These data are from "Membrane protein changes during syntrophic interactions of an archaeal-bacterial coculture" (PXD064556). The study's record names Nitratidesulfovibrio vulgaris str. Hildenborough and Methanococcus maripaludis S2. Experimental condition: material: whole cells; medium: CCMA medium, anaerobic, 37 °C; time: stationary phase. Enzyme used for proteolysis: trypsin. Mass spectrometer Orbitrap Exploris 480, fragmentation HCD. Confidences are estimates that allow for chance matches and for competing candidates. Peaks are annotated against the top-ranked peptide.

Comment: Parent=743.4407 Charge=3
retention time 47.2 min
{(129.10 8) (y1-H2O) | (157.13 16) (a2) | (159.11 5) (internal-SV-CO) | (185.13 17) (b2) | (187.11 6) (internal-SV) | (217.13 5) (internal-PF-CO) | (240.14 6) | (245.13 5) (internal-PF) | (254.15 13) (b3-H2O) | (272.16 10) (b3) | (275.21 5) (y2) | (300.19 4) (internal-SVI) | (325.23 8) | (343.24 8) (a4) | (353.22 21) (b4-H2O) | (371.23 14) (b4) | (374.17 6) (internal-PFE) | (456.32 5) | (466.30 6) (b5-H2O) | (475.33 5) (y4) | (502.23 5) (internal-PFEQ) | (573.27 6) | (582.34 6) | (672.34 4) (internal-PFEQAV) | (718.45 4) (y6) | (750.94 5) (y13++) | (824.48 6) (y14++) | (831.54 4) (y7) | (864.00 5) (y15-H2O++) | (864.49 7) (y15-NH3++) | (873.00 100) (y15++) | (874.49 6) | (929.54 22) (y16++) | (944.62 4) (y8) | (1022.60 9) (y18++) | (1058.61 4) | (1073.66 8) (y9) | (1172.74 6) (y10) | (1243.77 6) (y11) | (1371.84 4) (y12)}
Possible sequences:
1. LASVIPFEQAVELLKDSIKK	confident, 99%
Mods: none; Theoretical neutral mass: 2227.2828 Da; Share of listed intensity explained: 89%; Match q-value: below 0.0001; Observed mass: 2227.300 Da; Order taken from the database: L1-A2, K15-D16, S17-I18